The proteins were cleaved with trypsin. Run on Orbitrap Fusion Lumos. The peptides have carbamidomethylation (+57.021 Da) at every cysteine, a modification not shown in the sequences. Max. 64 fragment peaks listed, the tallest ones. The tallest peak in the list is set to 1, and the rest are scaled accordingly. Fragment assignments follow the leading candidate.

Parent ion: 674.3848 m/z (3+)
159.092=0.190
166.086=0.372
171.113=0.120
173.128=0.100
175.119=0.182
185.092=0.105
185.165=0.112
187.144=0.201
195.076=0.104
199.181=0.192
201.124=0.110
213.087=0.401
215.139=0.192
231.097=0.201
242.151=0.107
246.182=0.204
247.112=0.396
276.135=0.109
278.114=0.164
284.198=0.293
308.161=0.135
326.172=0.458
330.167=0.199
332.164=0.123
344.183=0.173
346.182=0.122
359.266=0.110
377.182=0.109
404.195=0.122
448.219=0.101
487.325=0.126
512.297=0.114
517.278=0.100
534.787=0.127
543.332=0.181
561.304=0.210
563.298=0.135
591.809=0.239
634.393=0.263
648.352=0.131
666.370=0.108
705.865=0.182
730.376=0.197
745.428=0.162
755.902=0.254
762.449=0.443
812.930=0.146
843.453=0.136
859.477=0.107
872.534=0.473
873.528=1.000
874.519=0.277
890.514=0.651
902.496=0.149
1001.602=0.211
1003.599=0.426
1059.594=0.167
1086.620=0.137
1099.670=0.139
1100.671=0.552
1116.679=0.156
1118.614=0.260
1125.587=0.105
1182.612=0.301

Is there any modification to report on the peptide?
The answer is yes: oxidation on M15.

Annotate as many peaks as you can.
171.11: b2; 175.12: y1; 284.20: b3; 330.17: y5²⁺; 512.30: y4; 534.79: y9²⁺; 563.30: y10²⁺; 591.81: y11²⁺; 648.35: y12²⁺; 666.37: y6-CH4SO; 705.87: y13²⁺; 730.38: y6; 812.93: y15²⁺; 843.45: y7; 1118.61: y11-CH4SO; 1125.59: y10; 1182.61: y11

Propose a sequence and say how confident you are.
LGLLTLDLGGPQLAM[Oxidation]HSIR
Assignment confidence: highly likely

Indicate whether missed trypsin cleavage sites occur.
No missed sites.

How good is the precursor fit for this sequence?
The calculated m/z comes out at 674.3786, for an error of +9.2 ppm.